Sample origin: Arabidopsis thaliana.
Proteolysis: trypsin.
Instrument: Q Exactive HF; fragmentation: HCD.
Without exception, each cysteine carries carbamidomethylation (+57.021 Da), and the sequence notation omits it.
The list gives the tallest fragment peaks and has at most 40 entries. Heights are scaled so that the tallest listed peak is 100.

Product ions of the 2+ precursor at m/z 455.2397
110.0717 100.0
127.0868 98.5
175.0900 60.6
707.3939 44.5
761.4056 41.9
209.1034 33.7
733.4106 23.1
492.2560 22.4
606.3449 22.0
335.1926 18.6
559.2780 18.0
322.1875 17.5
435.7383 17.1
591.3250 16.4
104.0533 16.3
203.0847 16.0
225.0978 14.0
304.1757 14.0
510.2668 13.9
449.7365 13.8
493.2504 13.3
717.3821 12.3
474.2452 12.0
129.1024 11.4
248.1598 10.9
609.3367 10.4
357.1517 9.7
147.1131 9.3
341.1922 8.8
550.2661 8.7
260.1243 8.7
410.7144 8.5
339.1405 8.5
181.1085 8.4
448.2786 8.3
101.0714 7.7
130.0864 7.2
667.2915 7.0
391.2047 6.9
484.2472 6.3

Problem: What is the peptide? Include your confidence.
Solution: AMTGTLSTK, probability 0.99

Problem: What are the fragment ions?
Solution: a2+ at 175.0900; y7+ at 707.3939; y6+ at 606.3449; y3+ at 335.1926; M immonium at 104.0533; b2+ at 203.0847; y1-H2O+ at 129.1024; y2+ at 248.1598; y1+ at 147.1131; int(TGT) at 260.1243; y8-H2O++ at 410.7144; y4+ at 448.2786; y1-NH3+ at 130.0864